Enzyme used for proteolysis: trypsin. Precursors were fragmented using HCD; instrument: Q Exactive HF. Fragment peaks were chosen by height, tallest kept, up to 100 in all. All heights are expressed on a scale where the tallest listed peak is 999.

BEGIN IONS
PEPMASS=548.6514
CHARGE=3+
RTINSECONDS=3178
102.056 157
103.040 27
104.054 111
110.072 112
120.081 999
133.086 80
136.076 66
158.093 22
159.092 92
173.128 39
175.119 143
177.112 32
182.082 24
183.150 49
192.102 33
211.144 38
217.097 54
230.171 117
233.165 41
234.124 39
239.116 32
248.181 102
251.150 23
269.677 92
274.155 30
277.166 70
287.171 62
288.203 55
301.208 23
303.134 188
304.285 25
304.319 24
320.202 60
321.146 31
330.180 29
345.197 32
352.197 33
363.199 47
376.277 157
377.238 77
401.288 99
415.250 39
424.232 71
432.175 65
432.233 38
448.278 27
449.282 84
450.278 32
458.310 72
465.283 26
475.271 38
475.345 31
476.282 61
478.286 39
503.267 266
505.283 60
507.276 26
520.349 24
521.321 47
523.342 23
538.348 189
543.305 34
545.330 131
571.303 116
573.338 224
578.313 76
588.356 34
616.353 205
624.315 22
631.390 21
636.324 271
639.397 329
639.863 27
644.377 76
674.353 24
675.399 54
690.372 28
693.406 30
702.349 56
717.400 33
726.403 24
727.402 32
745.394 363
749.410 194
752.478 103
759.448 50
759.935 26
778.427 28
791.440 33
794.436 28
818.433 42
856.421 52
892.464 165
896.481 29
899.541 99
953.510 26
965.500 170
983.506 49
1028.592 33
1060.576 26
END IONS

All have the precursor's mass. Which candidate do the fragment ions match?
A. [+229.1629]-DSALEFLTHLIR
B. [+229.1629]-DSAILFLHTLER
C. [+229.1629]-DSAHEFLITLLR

Choice A, [+229.1629]-DSALEFLTHLIR. Matches (b and y ions) = 17 for A, 6 for B and 6 for C.

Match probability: 0.99
Peak identities: 120.081 = immonium F, 745.394 = b_5, 639.397 = y_5, 503.267 = b_3, 616.353 = b_4, 538.348 = y_4, 892.464 = b_6, 102.056 = immonium E, 175.119 = y_1, 230.171 = tag ion, 110.072 = immonium H, 752.478 = y_6, 401.288 = y_3, 899.541 = y_7, 269.677 = y_4 2+, 320.202 = y_5 2+, 288.203 = y_2, 521.321 = y_4-NH3, 432.233 = b_2, 475.271 = a_3, 588.356 = a_4, 1028.592 = y_8, 352.197 = internal LTH, 717.400 = a_5, 345.197 = b_1, 239.116 = internal TH, 450.278 = y_7 2+, 465.283 = internal LTHL, 726.403 = b_11-H2O 2+, 251.150 = internal HL, 158.093 = y_1-NH3